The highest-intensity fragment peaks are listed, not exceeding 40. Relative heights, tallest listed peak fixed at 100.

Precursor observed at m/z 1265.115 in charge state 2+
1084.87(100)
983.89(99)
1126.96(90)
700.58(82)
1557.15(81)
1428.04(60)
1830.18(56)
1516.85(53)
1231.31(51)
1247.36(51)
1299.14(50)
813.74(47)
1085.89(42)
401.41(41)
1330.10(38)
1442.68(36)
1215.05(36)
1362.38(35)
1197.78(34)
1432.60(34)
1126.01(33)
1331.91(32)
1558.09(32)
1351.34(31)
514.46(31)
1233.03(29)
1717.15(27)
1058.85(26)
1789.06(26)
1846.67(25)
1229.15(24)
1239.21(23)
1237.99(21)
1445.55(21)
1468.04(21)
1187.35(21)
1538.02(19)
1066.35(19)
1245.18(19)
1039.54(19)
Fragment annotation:
- 401.41: y3
- 514.46: y4
- 700.58: y6
- 813.74: y7
- 983.89: y9
- 1084.87: y10
- 1197.78: y11
- 1299.14: y12
- 1428.04: y13
- 1557.15: y14
- 1717.15: b16
- 1830.18: b17
- 1085.89: y10 13C
- 1558.09: y14 13C
Possible identities:
* LEEDASDNVEETLTGLLGEIPER 0.90
Calculated monoisotopic mass: 2528.2130 Da
Share of listed intensity explained: 48%
Backbone bonds with an ion: 10 of 22
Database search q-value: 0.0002
Stretches of unproven order: L1-V9, G15-L16, G18-E19, P21-R23

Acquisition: Source organism: Selaginella moellendorffii. Recorded for this sample: run type: fraction series; material: green tissue; extract: native protein extract, size exclusion chromatography; fraction: SEC fraction 04. The proteins underwent trypsin digestion. What were the spectra measured on? Orbitrap Fusion Lumos. MS2 resolution: low (0.5 m/z tolerance).